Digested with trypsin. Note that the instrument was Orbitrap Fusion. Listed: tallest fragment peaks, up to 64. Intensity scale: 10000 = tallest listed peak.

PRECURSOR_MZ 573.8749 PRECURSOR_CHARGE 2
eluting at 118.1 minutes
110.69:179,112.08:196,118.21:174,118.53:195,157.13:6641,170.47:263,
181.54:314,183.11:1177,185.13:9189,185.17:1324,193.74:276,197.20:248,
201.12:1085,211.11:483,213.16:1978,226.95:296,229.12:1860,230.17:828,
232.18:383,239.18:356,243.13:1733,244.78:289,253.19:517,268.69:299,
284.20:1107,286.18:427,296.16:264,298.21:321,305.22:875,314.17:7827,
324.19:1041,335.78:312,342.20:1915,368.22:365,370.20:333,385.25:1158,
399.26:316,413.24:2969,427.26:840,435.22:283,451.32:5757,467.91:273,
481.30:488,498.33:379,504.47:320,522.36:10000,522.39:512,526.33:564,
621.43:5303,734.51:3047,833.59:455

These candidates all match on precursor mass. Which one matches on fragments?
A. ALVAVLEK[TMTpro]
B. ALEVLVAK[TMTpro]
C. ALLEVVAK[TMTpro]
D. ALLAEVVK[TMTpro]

Which one? B, ALEVLVAK[TMTpro]. Matches (b and y ions) = 3 for A, 9 for B, 7 for C and 3 for D.

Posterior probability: 0.99
Fragment ions: [(451.32, "y1 +K[TMTpro]"), (522.36, "y2 +A"), (621.43, "y3 +V"), (734.51, "y4 +L"), (833.59, "y5 +V"), (185.13, "b2 +AL"), (314.17, "b3 +E"), (413.24, "b4 +V"), (526.33, "b5 +L"), (296.16, "b3-H2O"), (157.13, "a2"), (286.18, "a3"), (385.25, "a4"), (498.33, "a5"), (185.17, "internal VL-CO"), (201.12, "internal EV-CO"), (211.11, "internal EV-H2O"), (213.16, "internal VL"), (229.12, "internal EV"), (243.13, "internal LE"), (284.20, "internal LVA"), (324.19, "internal LEV-H2O"), (342.20, "internal LEV"), (305.22, "cleaved tag")]